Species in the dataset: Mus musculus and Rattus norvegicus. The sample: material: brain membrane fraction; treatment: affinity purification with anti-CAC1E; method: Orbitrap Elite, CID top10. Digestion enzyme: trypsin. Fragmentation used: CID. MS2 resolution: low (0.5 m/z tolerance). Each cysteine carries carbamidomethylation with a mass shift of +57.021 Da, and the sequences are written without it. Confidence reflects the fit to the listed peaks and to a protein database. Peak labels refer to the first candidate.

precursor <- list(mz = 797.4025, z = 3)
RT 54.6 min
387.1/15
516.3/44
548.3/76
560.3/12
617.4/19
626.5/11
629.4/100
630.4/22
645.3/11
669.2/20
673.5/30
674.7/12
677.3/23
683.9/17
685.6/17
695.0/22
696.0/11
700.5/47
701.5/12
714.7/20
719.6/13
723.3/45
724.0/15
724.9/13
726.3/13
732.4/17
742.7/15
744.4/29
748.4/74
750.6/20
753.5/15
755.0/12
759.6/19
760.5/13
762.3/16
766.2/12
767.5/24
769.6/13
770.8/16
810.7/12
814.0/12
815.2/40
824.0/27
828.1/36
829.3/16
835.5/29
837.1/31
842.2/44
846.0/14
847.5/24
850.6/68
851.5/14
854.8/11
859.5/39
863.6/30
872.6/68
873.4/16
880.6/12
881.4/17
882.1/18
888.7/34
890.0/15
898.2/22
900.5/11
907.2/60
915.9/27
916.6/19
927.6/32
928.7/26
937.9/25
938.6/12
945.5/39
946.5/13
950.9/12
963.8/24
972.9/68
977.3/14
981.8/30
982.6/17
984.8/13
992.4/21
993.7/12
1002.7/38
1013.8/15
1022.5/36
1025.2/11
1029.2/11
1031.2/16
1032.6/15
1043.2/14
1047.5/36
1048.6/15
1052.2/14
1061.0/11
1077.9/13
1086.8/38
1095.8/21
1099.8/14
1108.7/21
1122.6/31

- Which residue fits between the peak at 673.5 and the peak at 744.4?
  Gap of 70.9 observed, consistent with residue mass 71.0 for alanine (A).

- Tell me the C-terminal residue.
  Arginine [R].

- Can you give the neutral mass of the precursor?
  Neutral mass = 3 × (m/z − 1.00728) = 2389.186 Da.

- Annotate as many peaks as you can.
  y4	516.3
y5 +L	629.4
y6 +A	700.5
y8 +TS	888.7
y9 +G	945.5
y10 +S	1032.6
y13++ +NKN	695.0
y14++ +E	759.6
y15++ +E	824.0
y16++ +A	859.5
y18++ +ML	981.8
y19++ +V	1031.2
y20++ +E	1095.8
b5	560.3
b6 +L	673.5
b7 +A	744.4
b13++	723.3
b16++ +GTS	846.0
b17++ +A	881.4
b19++ +LE	1002.7
b20++ +V	1052.2
b21++ +L	1108.7
y5 isotope	630.4
y6 isotope	701.5
y9 isotope	946.5

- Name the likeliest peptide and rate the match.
  1) AEEVMLAEENKNSGTSALEVLR (99%)

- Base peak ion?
  At m/z 629.4 the ion is y5, which denotes the last 5 residues (LEVLR), charge 1+.

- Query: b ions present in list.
  b5, b6, b7, b13, b16, b17, b19, b20 and b21.